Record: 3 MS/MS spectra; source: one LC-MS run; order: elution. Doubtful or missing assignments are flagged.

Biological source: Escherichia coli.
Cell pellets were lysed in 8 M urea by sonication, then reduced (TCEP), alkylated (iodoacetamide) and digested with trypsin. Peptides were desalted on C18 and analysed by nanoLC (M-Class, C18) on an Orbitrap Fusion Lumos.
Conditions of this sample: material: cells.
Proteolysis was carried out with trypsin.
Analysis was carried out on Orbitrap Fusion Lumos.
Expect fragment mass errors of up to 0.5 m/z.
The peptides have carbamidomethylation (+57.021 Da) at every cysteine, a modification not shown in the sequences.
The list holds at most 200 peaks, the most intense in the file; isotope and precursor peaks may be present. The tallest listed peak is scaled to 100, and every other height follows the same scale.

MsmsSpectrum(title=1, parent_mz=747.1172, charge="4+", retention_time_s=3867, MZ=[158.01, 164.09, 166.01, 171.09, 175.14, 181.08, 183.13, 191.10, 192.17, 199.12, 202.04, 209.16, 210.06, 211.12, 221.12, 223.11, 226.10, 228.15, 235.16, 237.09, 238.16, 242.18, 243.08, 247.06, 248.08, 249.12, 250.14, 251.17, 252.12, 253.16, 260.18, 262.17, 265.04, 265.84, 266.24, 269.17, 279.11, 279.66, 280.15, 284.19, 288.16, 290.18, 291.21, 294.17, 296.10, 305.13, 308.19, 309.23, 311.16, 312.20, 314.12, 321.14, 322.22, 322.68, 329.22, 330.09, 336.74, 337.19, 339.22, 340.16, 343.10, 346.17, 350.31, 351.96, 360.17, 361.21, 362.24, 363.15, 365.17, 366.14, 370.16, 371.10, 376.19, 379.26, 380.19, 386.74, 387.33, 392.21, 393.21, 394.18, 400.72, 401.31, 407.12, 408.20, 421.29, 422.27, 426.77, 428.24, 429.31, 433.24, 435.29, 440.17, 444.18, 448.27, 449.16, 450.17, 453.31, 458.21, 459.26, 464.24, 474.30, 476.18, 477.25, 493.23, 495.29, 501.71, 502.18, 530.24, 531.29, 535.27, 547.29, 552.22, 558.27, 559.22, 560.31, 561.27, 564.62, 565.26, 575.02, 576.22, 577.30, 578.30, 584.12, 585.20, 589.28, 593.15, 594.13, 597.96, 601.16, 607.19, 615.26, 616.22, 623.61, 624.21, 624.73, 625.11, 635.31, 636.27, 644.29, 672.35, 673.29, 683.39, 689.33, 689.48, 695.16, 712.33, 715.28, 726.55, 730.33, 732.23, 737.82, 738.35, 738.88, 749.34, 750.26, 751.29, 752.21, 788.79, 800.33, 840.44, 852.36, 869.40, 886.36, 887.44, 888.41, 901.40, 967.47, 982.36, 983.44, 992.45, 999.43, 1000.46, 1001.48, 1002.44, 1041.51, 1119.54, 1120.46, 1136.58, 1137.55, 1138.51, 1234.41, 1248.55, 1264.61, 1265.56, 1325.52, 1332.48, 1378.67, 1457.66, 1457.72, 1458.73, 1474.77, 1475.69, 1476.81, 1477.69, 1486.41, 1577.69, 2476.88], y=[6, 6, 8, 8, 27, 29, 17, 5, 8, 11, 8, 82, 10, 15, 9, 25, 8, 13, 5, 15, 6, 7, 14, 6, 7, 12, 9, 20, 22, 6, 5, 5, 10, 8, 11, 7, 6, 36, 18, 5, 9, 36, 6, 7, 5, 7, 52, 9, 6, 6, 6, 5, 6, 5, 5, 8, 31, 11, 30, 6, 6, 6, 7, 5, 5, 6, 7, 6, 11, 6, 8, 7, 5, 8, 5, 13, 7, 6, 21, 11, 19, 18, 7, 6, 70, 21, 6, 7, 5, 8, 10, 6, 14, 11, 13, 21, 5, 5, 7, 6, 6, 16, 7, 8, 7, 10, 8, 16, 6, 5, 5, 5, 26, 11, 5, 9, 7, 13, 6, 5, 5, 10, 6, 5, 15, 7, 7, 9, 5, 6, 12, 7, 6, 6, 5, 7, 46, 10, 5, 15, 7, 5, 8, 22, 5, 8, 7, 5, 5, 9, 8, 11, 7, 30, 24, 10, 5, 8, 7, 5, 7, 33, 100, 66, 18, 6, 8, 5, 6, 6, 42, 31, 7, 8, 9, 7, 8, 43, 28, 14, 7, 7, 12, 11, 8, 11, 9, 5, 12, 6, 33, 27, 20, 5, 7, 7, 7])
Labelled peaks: y1 175.14; y2 322.22; y3 393.21; y4 450.17; y5 578.30; y6 635.31; y9 1000.46; y10 1137.55; y11 1265.56; y12 1378.67; y13++ 738.35; y14++ 788.79; b2 209.16; b3 308.19; b4 421.29; b4++ 211.12; b5 558.27; b5++ 279.66; b6 672.35; b6++ 336.74; b7 800.33; b7++ 400.72; b9++ 501.71; b25++ 1332.48; y2-NH3 305.13; y4-NH3 433.24; y5-NH3 561.27; y10-H2O 1119.54; y11-NH3 1248.55; b2-H2O 191.10; a2 181.08; a3 280.15; b8++ or y8++ 444.18; b10++ or a5 530.24; y8-H2O or b8-H2O 869.40; y8 or b8 887.44; b4 isotope 422.27; b5 isotope 559.22; y6 isotope 636.27; b6 isotope 673.29; y10 isotope 1138.51
Best match: HAVIHNQSNGSTYTPLQHIHN(deam)GQGAFR, probability 50%; alternatively HAVIHNQSN(deam)GSTYTPLQHIHNGQGAFR, probability 35%; alternatively something else, probability 15%
Localization is not certain.
Species: Escherichia coli

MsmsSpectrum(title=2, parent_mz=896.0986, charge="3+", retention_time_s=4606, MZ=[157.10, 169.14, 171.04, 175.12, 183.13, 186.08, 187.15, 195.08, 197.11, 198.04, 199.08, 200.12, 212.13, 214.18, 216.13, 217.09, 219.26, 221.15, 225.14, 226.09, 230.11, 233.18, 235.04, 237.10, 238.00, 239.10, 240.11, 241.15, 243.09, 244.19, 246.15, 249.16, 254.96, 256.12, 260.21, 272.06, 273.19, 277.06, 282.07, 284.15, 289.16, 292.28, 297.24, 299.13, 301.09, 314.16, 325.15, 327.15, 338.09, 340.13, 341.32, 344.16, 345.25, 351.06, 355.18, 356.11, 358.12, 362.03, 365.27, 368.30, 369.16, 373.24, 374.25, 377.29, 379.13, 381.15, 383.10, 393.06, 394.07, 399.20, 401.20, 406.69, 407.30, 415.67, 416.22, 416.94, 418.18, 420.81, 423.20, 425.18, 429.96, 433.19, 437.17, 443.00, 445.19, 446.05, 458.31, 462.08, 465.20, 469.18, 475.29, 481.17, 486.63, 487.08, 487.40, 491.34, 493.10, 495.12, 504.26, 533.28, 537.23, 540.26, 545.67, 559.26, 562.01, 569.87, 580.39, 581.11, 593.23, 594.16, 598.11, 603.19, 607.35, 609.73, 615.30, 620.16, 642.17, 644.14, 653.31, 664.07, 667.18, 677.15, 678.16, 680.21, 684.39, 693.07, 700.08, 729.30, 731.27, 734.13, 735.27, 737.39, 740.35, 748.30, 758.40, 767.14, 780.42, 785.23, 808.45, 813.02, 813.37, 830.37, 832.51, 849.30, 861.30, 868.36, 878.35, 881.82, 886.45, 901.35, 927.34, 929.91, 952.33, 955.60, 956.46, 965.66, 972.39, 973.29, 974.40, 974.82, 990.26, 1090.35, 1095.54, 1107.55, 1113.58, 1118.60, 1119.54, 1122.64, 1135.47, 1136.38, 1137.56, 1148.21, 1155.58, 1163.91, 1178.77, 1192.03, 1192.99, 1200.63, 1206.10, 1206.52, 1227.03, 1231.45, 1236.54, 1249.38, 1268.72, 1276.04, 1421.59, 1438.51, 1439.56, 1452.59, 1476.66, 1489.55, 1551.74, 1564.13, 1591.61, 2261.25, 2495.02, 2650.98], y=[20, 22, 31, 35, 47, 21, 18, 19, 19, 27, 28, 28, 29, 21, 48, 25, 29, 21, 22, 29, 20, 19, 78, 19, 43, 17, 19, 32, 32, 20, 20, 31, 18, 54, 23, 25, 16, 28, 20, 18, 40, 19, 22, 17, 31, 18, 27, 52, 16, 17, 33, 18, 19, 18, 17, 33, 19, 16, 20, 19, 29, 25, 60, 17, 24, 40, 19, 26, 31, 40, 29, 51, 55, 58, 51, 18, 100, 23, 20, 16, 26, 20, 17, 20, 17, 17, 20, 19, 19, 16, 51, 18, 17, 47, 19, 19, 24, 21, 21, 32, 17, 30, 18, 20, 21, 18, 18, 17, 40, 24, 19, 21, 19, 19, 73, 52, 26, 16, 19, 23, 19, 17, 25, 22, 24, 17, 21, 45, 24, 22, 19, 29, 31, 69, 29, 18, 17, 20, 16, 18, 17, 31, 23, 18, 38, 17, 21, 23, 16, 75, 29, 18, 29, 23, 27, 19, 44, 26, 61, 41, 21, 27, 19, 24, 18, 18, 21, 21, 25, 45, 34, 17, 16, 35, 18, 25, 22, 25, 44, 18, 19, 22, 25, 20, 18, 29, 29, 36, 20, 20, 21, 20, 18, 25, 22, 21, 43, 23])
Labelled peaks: y2 260.21; y4 374.25; y5 475.29; y8 868.36; y10 1095.54; y15 1551.74; y22++ 1136.38; b1 200.12; b2 301.09; b3 416.22; b5 615.30; b6 729.30; b6++ 365.27; b7 830.37; b7++ 415.67; b8 901.35; b9 972.39; b10 1135.47; b14 1476.66; b15 1591.61; b18++ 974.40; b2-NH3 284.15; b4-H2O 469.18; b7-NH3 813.37; a10 1107.55; b4 or b9++ 487.08; b9 isotope 973.29
Best match: (carb)-RTDAQNTAAYIGNGDRAETYTGGLK, probability 90%
Modified residues: carbamylation on the N-terminus
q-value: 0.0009
Species: Escherichia coli

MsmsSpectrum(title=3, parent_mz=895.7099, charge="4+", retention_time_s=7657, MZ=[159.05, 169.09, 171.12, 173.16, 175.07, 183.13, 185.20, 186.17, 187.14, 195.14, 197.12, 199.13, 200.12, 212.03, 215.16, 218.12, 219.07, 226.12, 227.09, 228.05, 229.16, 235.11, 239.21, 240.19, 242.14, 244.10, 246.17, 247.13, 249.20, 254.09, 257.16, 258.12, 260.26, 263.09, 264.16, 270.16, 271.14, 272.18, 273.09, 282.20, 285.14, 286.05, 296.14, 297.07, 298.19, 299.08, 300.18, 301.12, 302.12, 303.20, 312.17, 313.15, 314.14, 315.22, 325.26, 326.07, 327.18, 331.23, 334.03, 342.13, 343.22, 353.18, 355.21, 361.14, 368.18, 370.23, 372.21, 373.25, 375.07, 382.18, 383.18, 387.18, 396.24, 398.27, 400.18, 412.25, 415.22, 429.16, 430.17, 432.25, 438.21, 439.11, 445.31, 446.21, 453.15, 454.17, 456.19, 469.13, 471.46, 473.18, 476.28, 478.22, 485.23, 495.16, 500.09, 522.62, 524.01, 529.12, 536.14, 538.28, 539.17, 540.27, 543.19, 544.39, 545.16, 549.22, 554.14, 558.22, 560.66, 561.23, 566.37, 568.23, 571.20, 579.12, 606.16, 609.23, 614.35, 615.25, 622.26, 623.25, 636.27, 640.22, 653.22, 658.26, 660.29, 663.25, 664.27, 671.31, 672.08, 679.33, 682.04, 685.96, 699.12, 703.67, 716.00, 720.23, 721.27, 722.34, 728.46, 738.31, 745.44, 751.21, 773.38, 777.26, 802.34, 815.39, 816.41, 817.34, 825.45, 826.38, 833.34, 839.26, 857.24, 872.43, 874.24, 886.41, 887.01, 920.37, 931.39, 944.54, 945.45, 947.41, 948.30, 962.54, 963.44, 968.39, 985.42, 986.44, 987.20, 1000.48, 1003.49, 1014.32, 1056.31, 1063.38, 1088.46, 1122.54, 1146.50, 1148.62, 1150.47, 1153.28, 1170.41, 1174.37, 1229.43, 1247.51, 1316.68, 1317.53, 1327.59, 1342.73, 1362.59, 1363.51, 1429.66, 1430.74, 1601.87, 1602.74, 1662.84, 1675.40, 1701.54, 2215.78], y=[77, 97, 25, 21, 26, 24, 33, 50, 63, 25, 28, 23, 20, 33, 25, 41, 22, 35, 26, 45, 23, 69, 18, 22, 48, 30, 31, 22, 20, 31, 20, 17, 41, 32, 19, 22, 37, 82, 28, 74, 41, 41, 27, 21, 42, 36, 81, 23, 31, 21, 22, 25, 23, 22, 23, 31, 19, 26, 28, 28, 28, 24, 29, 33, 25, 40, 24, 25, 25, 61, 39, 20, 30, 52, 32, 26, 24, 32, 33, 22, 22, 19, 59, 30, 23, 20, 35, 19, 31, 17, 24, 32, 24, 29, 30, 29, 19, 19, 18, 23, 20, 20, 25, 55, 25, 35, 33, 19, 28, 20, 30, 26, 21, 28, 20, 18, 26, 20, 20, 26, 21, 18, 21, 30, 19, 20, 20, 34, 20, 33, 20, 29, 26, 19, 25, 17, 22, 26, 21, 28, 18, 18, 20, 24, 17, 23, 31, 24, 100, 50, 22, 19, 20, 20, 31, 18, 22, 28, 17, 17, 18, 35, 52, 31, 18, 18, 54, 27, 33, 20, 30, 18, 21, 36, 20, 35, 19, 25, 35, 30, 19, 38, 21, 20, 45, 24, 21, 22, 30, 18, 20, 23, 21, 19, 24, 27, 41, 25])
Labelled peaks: y2 260.26; y3 331.23; y4 445.31; y5 544.39; y7 728.46; y8 825.45; y9 962.54; y10 1122.54; y12 1316.68; y13 1429.66; y15 1601.87; y17++ 886.41; b2 300.18; b3 415.22; b4 543.19; b5 671.31; b8 985.42; b9 1148.62; b10 1247.51; b11++ 682.04; y2-H2O 242.14; y9-H2O 944.54; b2-H2O 282.20; a2 272.18; a3 387.18; b11 or y26++ 1362.59; imm(W) 159.05; y8 isotope 826.38; y9 isotope 963.44; b8 isotope 986.44; y12 isotope 1317.53; y15 isotope 1602.74
Best match: IWDQQGKEYVDFAGGIAVTALGHCHPALVNALK at M+1, probability 90%
Modified residues: only the fixed ones
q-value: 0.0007
Species: Escherichia coli